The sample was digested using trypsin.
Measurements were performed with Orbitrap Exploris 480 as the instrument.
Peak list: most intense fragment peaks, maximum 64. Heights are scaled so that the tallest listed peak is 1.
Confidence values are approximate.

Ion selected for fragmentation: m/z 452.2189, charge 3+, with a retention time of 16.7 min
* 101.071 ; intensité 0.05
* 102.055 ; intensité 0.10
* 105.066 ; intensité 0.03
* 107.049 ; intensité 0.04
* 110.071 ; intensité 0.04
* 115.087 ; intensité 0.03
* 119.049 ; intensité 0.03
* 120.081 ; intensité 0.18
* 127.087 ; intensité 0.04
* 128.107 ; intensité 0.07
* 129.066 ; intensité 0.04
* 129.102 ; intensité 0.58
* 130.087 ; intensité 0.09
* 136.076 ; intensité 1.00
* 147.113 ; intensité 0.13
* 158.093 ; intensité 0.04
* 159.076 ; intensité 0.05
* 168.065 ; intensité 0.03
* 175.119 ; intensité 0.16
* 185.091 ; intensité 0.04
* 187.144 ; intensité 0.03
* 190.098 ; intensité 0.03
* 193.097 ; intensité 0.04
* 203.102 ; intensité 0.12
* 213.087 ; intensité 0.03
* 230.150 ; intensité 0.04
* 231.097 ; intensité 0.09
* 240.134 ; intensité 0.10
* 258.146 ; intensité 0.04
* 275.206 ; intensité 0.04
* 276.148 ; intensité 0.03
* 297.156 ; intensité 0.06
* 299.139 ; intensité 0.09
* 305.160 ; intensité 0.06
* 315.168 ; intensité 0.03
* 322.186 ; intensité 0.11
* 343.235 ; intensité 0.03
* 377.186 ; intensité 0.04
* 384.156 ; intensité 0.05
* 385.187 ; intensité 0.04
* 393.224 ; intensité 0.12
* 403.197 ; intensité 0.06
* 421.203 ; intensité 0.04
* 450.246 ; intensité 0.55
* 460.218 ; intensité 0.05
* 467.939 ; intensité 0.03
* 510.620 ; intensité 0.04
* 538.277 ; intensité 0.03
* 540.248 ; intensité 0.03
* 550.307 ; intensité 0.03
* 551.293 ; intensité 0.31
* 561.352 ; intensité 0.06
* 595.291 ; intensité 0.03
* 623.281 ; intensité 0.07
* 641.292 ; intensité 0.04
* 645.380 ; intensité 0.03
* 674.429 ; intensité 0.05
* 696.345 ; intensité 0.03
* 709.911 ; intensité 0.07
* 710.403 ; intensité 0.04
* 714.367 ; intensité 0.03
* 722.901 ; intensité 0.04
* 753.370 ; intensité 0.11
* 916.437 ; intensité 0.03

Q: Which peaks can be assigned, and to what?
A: int GA-CO (101.071), a1 (102.055), imm. F (120.081), int GA (129.066), imm. Y (136.076), y1-NH3 (158.093), int TG (159.076), y1 (175.119), a2 (230.150), b2-H2O (240.134), b2 (258.146), y5^2 (276.148), y2-NH3 (305.160), y2 (322.186), y7-H2O^2 (377.186), int YYG (384.156), y3 (393.224), b3-H2O (403.197), b3 (421.203), y4 (450.246), y9-H2O^2 (540.248), y5 (551.293), b5-H2O (623.281), b5 (641.292), y6-H2O (696.345), y7-H2O (753.370), y8-H2O (916.437)

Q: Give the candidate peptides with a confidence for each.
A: EKYYGYTGAFR - very strong

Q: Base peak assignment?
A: The m/z 136.076 peak is imm. Y, meaning the immonium ion of tyrosine.

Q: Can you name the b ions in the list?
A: b2, b3 and b5.

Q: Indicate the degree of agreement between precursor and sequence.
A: The calculated m/z comes out at 452.2191, for an error of -0.4 ppm.

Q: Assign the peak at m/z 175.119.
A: For m/z 175.119, the assignment is y1: the last residue (R), charge 1+.